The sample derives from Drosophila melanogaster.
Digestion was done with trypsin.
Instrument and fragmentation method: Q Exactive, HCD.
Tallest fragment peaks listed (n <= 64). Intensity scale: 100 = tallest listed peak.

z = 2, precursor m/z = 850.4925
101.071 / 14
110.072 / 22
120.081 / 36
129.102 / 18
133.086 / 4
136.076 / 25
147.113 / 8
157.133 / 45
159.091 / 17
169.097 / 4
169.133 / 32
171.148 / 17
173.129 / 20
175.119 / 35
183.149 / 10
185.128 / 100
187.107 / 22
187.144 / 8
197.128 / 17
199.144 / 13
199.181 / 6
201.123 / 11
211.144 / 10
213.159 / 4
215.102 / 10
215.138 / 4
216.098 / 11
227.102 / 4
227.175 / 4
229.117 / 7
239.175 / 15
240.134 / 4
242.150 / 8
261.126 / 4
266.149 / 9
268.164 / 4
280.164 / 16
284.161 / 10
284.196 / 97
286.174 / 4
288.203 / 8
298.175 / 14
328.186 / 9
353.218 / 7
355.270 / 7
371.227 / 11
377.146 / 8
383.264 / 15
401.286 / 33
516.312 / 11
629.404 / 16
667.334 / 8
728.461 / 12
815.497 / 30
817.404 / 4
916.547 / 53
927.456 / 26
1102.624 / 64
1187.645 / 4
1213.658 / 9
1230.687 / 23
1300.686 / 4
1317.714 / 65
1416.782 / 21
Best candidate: AIVVSQWTSVLDILR
ID confidence: confident, 99%
Mods: none
Cleavages seen: 12 of 14
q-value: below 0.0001
Matched peaks:
Q immonium	101.071
a2+	157.133
W immonium	159.091
int(VS-H2O)	169.097
int(VV-CO)	171.148
y1+	175.119
b2+	185.128
int(VS)	187.107
int(VV)	199.144
int(IL-CO)	199.181
int(LD-CO)	201.123
int(IV)	213.159
int(SQ)	216.098
int(IL)	227.175
int(LD)	229.117
int(VVS-H2O)	268.164
b3+	284.196
int(VVS)	286.174
y2+	288.203
int(VLD)	328.186
a4+	355.270
b4+	383.264
y3+	401.286
y4+	516.312
y6+	728.461
y7+	815.497
y8+	916.547
y9+	1102.624
y10-NH3+	1213.658
y10+	1230.687
y11-NH3+	1300.686
y11+	1317.714
y12+	1416.782